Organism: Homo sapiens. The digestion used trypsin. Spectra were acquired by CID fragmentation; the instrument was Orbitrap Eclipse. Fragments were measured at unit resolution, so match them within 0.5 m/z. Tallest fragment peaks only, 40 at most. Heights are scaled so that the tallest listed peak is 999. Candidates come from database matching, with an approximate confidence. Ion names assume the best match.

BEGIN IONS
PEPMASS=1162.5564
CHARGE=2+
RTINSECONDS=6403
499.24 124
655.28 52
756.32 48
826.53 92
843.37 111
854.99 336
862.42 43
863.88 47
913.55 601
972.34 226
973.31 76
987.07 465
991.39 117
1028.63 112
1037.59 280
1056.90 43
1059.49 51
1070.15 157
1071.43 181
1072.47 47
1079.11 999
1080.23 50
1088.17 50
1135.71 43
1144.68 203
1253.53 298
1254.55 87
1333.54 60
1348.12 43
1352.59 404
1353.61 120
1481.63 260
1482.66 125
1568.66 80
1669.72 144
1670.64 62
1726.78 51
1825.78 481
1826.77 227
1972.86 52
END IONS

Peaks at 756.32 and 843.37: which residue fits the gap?
Here the gap is 87.05, a match for serine (S) with its residue mass of 87.03.

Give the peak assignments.
499.24 y4, 655.28 y6, 756.32 y7, 843.37 y8, 862.42 b6, 972.34 y9, 991.39 b7, 1071.43 y10, 1072.47 y10 isotope, 1253.53 b9, 1254.55 b9 isotope, 1333.54 y12, 1352.59 b10, 1353.61 b10 isotope, 1481.63 b11, 1482.66 b11 isotope, 1568.66 b12, 1669.72 b13, 1670.64 b13 isotope, 1726.78 b14, 1825.78 b15, 1826.77 b15 isotope, 1972.86 b16

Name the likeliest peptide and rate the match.
#1 [TMTpro]-WGDAGAEYVVESTGVFTTM | 99%

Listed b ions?
b6, b7, b9, b10, b11, b12, b13, b14, b15 and b16.

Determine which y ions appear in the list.
y4, y6, y7, y8, y9, y10 and y12.

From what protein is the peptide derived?
Glyceraldehyde-3-phosphate dehydrogenase (GAPDH, P04406), residues 87 to 105.

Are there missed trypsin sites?
No missed cleavages.